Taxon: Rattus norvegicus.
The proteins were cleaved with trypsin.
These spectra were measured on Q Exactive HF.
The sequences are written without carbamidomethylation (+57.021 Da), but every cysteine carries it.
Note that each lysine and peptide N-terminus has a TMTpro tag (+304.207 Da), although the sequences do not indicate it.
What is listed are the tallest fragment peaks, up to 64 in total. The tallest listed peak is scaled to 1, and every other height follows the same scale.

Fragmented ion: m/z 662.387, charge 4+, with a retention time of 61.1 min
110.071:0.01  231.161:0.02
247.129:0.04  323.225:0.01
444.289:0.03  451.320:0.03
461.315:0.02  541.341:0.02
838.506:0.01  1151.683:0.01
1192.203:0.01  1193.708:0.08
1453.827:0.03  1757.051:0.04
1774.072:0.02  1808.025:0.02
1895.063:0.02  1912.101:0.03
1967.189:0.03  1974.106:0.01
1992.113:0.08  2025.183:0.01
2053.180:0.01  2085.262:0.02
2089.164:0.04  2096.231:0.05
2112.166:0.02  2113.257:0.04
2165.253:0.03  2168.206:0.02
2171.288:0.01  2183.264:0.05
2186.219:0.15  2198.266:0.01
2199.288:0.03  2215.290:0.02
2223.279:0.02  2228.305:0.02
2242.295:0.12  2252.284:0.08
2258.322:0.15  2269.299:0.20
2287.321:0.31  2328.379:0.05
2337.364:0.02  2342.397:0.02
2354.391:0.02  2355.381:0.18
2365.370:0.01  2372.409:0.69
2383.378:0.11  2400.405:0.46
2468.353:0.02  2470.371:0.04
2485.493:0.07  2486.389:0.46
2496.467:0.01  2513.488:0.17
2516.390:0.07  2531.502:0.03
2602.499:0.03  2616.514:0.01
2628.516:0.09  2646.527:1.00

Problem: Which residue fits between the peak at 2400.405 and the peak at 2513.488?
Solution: The distance between the peaks is 113.083, which fits the residue mass of leucine or isoleucine (L/I), 113.084.

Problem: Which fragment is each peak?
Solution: 2646.527 = parent | 2372.409 = a19 | 2400.405 = b19 | 2287.321 = b18 | 2269.299 = b18-H2O | 2513.488 = b20 | 2186.219 = y20 | 2383.378 = b19-NH3 | 1992.113 = y18 | 1193.708 = b8 | 2485.493 = a20 | 2096.231 = b16-NH3 | 2183.264 = b17-NH3 | 247.129 = y2 | 1757.051 = b13-NH3 | 2113.257 = b16 | 2089.164 = y19 | 1453.827 = y13 | 1967.189 = b15-NH3 | 231.161 = b1^2+ | 461.315 = b1 | 2168.206 = y20-H2O | 1808.025 = y16 | 2085.262 = a16 | 1895.063 = y17 | 1774.072 = b13 | 541.341 = b2-NH3 | 838.506 = b20^3+ | 1192.203 = b19-NH3^2+ | 2496.467 = b20-NH3 | 1974.106 = y18-H2O

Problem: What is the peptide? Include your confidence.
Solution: RPPPSPTRPTIIRPLESSLLD, secure